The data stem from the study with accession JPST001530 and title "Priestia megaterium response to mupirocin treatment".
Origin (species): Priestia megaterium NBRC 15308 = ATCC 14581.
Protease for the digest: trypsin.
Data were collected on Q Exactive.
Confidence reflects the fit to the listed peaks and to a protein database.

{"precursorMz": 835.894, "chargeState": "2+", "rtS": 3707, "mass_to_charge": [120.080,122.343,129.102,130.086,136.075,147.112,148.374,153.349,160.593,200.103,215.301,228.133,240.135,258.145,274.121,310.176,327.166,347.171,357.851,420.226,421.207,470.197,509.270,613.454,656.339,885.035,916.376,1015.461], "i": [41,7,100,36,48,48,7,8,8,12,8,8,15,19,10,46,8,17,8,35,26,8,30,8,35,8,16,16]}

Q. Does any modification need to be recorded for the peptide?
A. No, none.

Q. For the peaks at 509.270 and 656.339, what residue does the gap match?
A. The spacing comes out at 147.069. That corresponds to phenylalanine (F), residue mass 147.068.

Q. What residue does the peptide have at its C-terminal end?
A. Lysine [K].

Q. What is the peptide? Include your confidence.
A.
* KENEWNDVFAQYK, confident

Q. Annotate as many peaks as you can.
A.
mz,ion
120.080,imm(F)
129.102,y1-H2O
130.086,y1-NH3
136.075,imm(Y)
147.112,y1
200.103,internal AQ
240.135,b2-H2O
258.145,b2
310.176,y2
347.171,internal FAQ
420.226,y3-H2O
421.207,y3-NH3
509.270,y4
656.339,y5
916.376,b7

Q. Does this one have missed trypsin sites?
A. Yes: after K1 (1 in all).

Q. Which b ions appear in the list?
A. b2 and b7.

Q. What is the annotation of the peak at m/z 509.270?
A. Assignment for m/z 509.270: y4, i.e. the last 4 residues (AQYK), charge 1+.

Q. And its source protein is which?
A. Transketolase (tkt, A0A0B6ALW7), residues 308 to 320.